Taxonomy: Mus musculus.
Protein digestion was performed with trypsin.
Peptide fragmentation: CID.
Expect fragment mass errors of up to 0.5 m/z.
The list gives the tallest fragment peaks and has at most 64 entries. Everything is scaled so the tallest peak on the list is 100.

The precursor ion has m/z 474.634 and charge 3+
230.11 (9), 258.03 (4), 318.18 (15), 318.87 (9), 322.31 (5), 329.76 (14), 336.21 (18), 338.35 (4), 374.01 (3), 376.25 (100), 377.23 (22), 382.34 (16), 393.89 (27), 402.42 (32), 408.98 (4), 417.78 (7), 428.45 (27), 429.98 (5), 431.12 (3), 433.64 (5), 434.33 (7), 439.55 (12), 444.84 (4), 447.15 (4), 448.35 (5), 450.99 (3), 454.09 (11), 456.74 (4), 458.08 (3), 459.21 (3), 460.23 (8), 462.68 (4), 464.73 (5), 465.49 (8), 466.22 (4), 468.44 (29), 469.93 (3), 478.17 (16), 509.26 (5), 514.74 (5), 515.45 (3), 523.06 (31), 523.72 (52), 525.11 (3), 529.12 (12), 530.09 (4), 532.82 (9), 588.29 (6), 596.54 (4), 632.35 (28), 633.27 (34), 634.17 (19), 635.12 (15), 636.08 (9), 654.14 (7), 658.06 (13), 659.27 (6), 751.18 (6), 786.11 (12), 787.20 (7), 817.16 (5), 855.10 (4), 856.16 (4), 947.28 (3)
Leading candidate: [TMT6plex]-GRVEYLVK[TMT6plex] [0.90]
Theoretical neutral mass: 1420.8808 Da
Matched intensity: 28%
Bonds covered: 3 of 7
Precursor neutral mass: 1420.880 Da
Order not shown by the fragments: G1-E4, L6-V7
Peak assignments: b4 2+ at 336.21; y1 at 376.25; y1 isotope at 377.23; b5 2+ at 417.78; b6-H2O 2+ at 465.49; b7 2+ at 523.72; y3 at 588.29